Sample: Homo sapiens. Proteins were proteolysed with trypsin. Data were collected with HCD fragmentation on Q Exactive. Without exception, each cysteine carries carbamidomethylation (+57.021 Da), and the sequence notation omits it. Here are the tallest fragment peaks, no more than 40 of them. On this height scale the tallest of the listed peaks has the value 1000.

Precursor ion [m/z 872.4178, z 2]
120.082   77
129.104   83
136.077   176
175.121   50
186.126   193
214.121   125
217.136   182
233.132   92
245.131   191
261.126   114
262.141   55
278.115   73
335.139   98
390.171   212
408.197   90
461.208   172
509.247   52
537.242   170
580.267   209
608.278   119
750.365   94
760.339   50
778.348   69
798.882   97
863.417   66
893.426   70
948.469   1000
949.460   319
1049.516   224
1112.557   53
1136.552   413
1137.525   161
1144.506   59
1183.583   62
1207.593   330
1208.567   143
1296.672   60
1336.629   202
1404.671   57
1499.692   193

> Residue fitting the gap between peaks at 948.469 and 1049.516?
The residue matching the gap of 101.047 is threonine (T), residue mass 101.048.

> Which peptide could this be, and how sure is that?
  FPYEASTPTGISASCR (99%)

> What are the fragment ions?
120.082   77 imm. F
129.104   83 unknown
136.077   176 imm. Y
175.121   50 y1
186.126   193 unknown
214.121   125 unknown
217.136   182 a2
233.132   92 PY-CO internal
245.131   191 b2
261.126   114 PY internal
262.141   55 unknown
278.115   73 unknown
335.139   98 unknown
390.171   212 PYE internal
408.197   90 b3
461.208   172 PYEA internal
509.247   52 a4
537.242   170 b4
580.267   209 unknown
608.278   119 b5
750.365   94 y7
760.339   50 unknown
778.348   69 b7-H2O
798.882   97 y15²⁺
863.417   66 prec-H2O²⁺
893.426   70 b8
948.469   1000 y9
949.460   319 unknown
1049.516   224 y10
1112.557   53 unknown
1136.552   413 y11
1137.525   161 unknown
1144.506   59 unknown
1183.583   62 unknown
1207.593   330 y12
1208.567   143 unknown
1296.672   60 unknown
1336.629   202 y13
1404.671   57 unknown
1499.692   193 y14

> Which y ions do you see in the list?
y1, y7, y9, y10, y11, y12, y13, y14 and y15.